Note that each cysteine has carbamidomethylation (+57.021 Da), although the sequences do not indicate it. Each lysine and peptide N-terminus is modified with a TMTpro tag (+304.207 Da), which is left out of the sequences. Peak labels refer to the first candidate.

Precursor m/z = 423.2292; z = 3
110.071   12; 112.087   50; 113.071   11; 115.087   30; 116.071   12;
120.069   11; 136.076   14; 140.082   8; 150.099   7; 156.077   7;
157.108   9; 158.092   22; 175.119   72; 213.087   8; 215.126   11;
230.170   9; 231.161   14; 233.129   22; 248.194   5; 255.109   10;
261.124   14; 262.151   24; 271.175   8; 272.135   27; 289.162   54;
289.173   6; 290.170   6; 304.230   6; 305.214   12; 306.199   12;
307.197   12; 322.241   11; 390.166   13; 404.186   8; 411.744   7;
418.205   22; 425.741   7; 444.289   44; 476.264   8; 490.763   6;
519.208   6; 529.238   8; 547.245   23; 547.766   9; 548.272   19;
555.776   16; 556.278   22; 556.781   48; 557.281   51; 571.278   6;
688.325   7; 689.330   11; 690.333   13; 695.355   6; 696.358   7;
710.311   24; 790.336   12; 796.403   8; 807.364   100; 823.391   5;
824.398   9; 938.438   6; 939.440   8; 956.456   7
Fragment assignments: y1 175.119; y2 289.162; y3 418.205; y4 547.245; y5 710.311; y6 807.364; y6(2+) 404.186; b1(2+) 231.161; b4(2+) 425.741; y1-H2O 157.108; y1-NH3 158.092; y2-NH3 272.135; y4-H2O 529.238; y6-NH3 790.336; b2-NH3(2+) 271.175; internal-PYE 390.166; internal-PYEE 519.208; Imm-R-NH3 112.087; Imm-Y 136.076; tag ion 305.214
Call: RPYEENR (prob. 0.99)
Error: +1.3 ppm | Order taken from the database: none

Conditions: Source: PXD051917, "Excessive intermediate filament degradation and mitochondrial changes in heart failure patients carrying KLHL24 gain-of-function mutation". Species: Homo sapiens. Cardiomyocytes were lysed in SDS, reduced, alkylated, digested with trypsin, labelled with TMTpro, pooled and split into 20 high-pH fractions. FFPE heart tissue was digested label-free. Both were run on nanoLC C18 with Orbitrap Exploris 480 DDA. Protease: trypsin. The fragmentation method was HCD, and the measurements were made on Orbitrap Exploris 480.